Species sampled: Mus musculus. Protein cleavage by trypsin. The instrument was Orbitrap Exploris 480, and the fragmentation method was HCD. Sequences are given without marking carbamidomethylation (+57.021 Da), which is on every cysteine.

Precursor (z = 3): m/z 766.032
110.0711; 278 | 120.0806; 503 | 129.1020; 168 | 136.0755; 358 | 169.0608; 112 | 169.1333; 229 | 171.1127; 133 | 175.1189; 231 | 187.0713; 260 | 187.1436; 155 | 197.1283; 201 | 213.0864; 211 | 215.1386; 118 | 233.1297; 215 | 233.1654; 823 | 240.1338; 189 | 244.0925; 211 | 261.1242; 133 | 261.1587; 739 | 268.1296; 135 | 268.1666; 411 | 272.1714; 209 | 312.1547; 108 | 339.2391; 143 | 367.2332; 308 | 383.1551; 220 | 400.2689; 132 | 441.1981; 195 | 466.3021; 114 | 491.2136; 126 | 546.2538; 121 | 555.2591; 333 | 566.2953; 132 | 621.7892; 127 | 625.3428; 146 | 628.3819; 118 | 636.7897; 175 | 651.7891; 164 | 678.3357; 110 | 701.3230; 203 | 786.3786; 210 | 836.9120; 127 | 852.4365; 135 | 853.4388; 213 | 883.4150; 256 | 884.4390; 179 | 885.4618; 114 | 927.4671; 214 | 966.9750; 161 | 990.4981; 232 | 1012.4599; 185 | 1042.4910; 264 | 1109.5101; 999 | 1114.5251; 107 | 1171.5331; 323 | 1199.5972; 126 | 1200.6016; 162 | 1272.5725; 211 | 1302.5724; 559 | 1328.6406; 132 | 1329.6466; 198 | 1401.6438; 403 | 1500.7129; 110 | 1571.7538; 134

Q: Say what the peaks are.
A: y1 +R at 175.1189 | y5 at 625.3428 | y8 +SSQ at 927.4671 | y9 +D at 1042.4910 | y10 +E at 1171.5331 | y11 +M at 1302.5724 | y11(2+) at 651.7891 | y12 +V at 1401.6438 | y12(2+) at 701.3230 | y13 +V at 1500.7129 | y14 +A at 1571.7538 | y14(2+) at 786.3786 | y16(2+) +PV at 884.4390 | b2 +EG at 187.0713 | b2-H2O at 169.0608 | b3-H2O at 268.1296 | b4-H2O at 383.1551 | int. PVA at 268.1666 | int. PVAV at 367.2332 | int. PVAVV at 466.3021 | Imm-H at 110.0711

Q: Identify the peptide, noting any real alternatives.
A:
1. EGVDQPVAVVMEDSSQHEALR - 0.99
Looks chimeric with: LFTPYTEIEAENEQVEKPR, charge 3, m/z 765.05; its peaks: b2 at 261.1587 | y2 at 272.1714 | y3 at 400.2689 | y5 at 628.3819 | y10 at 1199.5972 | y11 at 1328.6406